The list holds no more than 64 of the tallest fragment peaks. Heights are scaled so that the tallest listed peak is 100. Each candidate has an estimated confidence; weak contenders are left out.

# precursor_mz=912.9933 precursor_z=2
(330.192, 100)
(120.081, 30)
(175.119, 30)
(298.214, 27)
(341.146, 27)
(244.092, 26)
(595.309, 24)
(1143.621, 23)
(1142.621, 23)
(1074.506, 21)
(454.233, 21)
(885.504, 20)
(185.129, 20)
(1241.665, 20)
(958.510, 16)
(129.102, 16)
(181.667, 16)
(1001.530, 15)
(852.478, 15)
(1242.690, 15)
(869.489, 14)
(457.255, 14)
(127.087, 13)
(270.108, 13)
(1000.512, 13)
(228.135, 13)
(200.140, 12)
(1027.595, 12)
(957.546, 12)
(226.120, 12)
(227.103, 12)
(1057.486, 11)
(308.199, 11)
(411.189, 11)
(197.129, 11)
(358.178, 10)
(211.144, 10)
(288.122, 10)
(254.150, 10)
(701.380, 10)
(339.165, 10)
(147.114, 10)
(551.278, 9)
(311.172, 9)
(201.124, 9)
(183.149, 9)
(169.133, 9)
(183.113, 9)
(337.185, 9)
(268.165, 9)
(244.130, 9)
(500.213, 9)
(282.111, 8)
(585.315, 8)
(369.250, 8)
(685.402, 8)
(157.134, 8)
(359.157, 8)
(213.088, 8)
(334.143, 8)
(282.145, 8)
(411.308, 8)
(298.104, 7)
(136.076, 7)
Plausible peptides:
1) QVADGLVDAAVTSPLAAAR 90%
Chemical formula: C78H133N23O27
Monoisotopic mass: 1823.9741 Da
Error: -1.1 ppm
Share of listed intensity explained: 14%
Bond coverage: 5 of 18
Source protein: Prephenate dehydratase (pheA, P9WIC3)
Location: 146-164
Observed mass: 1823.972 Da
Order not shown by the fragments: Q1-V2, A3-V7, A9-T12, S13-A18
What each peak is:
175.119 y1+
685.402 y7+
1027.595 y11+
1142.621 y12+
228.135 b2+
282.145 b3-NH3+
200.140 a2+
1143.621 y12+ isotope

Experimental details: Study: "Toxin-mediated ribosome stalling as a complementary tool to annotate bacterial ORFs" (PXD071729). In terms of species, the sample is from Mycobacterium tuberculosis H37Rv. Proteins were proteolysed with trypsin. Source instrument: Orbitrap Eclipse.